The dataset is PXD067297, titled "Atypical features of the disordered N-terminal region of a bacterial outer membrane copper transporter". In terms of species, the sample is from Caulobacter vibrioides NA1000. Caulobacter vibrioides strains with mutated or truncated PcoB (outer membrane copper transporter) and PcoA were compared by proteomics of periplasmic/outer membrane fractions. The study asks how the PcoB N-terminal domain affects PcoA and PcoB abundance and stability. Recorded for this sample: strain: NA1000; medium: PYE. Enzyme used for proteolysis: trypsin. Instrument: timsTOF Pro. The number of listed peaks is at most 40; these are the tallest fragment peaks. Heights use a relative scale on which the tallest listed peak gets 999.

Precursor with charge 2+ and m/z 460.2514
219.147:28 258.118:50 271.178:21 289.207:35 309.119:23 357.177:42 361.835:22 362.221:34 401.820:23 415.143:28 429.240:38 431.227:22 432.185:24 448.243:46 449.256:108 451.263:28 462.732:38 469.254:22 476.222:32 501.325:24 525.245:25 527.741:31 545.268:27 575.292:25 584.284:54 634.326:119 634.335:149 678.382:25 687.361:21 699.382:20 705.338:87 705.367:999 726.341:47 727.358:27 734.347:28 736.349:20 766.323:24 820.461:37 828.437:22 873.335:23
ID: TIAWSSVR (90%)
Mods: none
Calculated monoisotopic mass: 918.4923 Da
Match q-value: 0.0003
Taxon: Caulobacter vibrioides
Order not shown by the fragments: T1-I2, S5-R8
Marked peaks: 431.227: y4-NH3; 432.185: int(AWSS); 448.243: y4; 634.335: y5; 687.361: y6-H2O; 705.367: y6